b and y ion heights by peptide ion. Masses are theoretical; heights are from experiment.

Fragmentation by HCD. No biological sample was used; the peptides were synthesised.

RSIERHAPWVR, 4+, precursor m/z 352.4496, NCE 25
175.119; 190 (y1) | 260.481; 170 (b6 3+) | 274.187; 450 (y2) | 279.163; 659 (y4 2+) | 284.160; 70 (b7 3+) |
314.682; 30 (y5 2+) | 316.510; 50 (b8 3+) | 321.688; 180 (b5 2+) | 357.224; 20 (b3) | 378.537; 60 (b9 3+) |
390.217; 869 (b6 2+) | 425.736; 999 (b7 2+) | 460.267; 629 (y3) | 461.262; 150 (y7 2+) | 474.262; 40 (b8 2+) |
486.267; 50 (b4) | 525.783; 30 (y8 2+) | 557.319; 460 (y4) | 567.302; 40 (b9 2+) | 582.325; 20 (y9 2+) |
628.357; 30 (y5) | 642.368; 110 (b5)

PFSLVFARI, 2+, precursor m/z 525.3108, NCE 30
132.102; 10 (y1) | 245.128; 450 (b2) | 288.203; 20 (y2) | 332.160; 290 (b3) | 359.240; 60 (y3) |
445.245; 100 (b4) | 459.763; 70 (b8 2+) | 506.309; 360 (y4) | 544.313; 40 (b5) | 605.377; 410 (y5) |
718.461; 190 (y6) | 805.493; 999 (y7) | 952.561; 340 (y8)

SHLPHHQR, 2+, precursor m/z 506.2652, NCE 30
175.119; 60 (y1) | 225.098; 699 (b2) | 289.151; 70 (y4 2+) | 337.678; 60 (y5 2+) | 338.182; 490 (b3) |
394.220; 80 (y6 2+) | 440.236; 70 (y3) | 462.749; 40 (y7 2+) | 577.295; 20 (y4) | 674.348; 999 (y5) |
709.353; 10 (b6) | 787.432; 270 (y6)

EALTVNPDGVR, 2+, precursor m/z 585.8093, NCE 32
175.119; 180 (y1) | 201.087; 519 (b2) | 272.148; 20 (y5 2+) | 314.171; 140 (b3) | 329.169; 30 (y6 2+) |
331.209; 589 (y3) | 415.219; 70 (b4) | 446.236; 40 (y4) | 485.769; 20 (y9 2+) | 514.287; 10 (b5) |
543.289; 869 (y5) | 657.331; 999 (y6) | 756.400; 539 (y7) | 840.410; 10 (b8) | 857.448; 589 (y8) |
970.532; 140 (y9)